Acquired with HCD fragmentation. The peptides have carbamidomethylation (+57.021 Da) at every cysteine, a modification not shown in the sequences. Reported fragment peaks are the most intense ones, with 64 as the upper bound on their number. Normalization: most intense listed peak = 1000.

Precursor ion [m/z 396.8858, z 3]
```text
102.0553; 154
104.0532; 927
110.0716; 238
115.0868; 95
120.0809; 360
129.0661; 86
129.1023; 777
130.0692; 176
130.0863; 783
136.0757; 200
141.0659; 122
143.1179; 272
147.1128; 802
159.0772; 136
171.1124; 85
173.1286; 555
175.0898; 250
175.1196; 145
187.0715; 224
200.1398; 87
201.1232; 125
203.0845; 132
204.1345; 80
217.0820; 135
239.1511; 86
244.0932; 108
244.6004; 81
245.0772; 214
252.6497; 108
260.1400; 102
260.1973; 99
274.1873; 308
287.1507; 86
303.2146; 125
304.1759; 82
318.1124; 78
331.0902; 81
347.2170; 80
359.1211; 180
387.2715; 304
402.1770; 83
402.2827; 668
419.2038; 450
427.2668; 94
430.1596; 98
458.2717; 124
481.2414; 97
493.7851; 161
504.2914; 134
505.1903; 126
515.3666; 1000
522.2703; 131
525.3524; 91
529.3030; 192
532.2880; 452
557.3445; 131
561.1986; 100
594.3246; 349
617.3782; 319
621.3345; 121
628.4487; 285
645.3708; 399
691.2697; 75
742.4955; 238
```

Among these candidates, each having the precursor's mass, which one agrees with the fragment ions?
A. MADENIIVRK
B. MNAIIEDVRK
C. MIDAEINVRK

Best fit: A
How many b and y ions does each candidate match? 11 for A, 4 for B and 4 for C.

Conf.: 99%
Assigned peaks: imm(E) 102.0553, imm(M) 104.0532, y1-H2O+ 129.1023, y1-NH3+ 130.0863, y1+ 147.1128, a2+ 175.0898, b2+ 203.0845, y2+ 303.2146, b3+ 318.1124, int DEN 359.1211, y3+ 402.2827, y7-H2O++ 427.2668, int ADEN 430.1596, y8++ 493.7851, y4+ 515.3666, y9++ 529.3030, b5+ 561.1986, y5+ 628.4487, y6+ 742.4955